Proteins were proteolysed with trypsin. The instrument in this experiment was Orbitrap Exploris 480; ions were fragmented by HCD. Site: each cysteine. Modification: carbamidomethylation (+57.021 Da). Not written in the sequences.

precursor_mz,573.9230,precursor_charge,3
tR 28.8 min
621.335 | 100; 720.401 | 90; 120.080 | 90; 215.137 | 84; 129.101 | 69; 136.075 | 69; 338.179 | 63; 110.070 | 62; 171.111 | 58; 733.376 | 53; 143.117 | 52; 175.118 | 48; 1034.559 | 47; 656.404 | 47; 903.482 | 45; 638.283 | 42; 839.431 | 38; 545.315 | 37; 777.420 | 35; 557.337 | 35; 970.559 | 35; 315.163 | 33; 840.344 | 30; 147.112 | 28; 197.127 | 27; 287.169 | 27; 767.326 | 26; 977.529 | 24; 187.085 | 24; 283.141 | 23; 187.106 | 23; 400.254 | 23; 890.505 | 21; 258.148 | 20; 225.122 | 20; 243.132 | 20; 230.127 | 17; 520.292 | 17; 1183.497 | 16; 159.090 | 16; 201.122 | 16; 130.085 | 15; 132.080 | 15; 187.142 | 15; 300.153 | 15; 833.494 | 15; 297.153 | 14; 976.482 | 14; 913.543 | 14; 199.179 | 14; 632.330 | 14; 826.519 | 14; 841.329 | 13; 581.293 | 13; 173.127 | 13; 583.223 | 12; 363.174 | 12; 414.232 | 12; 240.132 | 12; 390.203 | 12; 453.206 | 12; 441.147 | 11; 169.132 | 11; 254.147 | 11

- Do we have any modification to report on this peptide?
  Negative.

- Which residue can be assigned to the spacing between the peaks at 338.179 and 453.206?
  The spacing of 115.027 matches aspartate (D), whose residue mass is 115.027.

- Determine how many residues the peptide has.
  Peptide length = 15 residues.

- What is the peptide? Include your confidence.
  1. AWAAHGMDIEGQDYR (prob. 99%)

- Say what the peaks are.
  136.075 = immonium Y, 338.179 = y2, 110.070 = immonium H, 175.118 = y1, 638.283 = y5, 840.344 = b8, 767.326 = y6, 230.127 = a2, 1183.497 = y10, 159.090 = immonium W, 300.153 = IEG internal, 453.206 = y3